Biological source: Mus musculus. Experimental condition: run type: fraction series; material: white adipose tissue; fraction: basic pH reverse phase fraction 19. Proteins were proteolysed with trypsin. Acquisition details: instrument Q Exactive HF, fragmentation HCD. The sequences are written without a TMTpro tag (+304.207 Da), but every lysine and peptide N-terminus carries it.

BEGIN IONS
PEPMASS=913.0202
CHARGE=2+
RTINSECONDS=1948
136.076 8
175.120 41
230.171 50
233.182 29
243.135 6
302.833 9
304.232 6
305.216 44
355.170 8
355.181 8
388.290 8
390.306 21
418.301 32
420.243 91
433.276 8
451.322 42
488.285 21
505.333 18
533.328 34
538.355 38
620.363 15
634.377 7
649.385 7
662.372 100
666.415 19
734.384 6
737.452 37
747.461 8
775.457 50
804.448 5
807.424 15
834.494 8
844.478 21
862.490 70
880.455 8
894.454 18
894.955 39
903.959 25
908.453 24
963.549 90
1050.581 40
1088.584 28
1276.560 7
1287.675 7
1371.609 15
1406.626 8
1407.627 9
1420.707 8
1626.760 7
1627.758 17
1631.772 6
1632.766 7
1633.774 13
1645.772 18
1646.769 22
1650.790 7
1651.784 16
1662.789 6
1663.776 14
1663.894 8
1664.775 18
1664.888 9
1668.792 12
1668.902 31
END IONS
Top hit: DIELSPEAQSK
Probability: 99%
Competing matches: none found
Mods: only the fixed ones | Calculated monoisotopic mass: 1824.0126 Da | Precursor error: +7.3 ppm | Explained intensity: 54% | Bond coverage: 9 of 10 | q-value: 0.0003 | From protein: Monofunctional C1-tetrahydrofolate synthase, mitochondrial (Mthfd1l, Q3V3R1) | Position in protein: 880-890 | Protein's organism: Mus musculus | Observed mass: 1824.026 Da | Residues the ladder does not order: P6-E7
Peak assignments: 243.135: IE internal | 305.216: tag ion | 420.243: b(1) | 451.322: y(1) | 505.333: a(2) | 533.328: b(2) | 538.355: y(2) | 634.377: a(3) | 649.385: y(3)-NH3 | 662.372: b(3) | 666.415: y(3) | 737.452: y(4) | 747.461: a(4) | 775.457: b(4) | 834.494: a(5) | 844.478: b(5)-H2O | 862.490: b(5) | 963.549: y(6) | 1050.581: y(7) | 1088.584: b(7) | 1287.675: b(9)